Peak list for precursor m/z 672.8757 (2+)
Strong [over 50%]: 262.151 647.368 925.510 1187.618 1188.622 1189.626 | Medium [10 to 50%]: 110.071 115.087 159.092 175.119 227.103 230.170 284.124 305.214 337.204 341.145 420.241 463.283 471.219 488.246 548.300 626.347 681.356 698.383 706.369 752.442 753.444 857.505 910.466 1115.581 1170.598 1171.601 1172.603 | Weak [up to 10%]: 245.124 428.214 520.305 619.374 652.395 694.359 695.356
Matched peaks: 175.119 -> y1, 227.103 -> internal PE, 245.124 -> y2-17, 262.151 -> y2, 305.214 -> intact tag, 420.241 -> b1, 471.219 -> y4-17, 488.246 -> y4, 520.305 -> a3, 548.300 -> b3, 619.374 -> a4, 647.368 -> b4, 681.356 -> y6-17, 698.383 -> y6, 857.505 -> b6, 925.510 -> y9
Candidate peptides: {"(tmtpro)-DGAVPLPESR": 0.99}
Modified residues: a TMTpro tag on the N-terminus
Precursor mass error: -0.1 ppm
Cleavages seen: 6 of 9
Protein: BTB/POZ domain-containing adapter for CUL3-mediated RhoA degradation protein 3 (KCTD10, Q9H3F6)
Position in protein: 93-102
Order taken from the database: G2-A3, P5-L6, P7-E8

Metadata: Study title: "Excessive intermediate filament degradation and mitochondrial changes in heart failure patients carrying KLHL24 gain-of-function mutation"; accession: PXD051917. Sample source (organism): Homo sapiens. Proteolytic enzyme: trypsin. The instrument was Orbitrap Exploris 480, and the fragmentation method was HCD.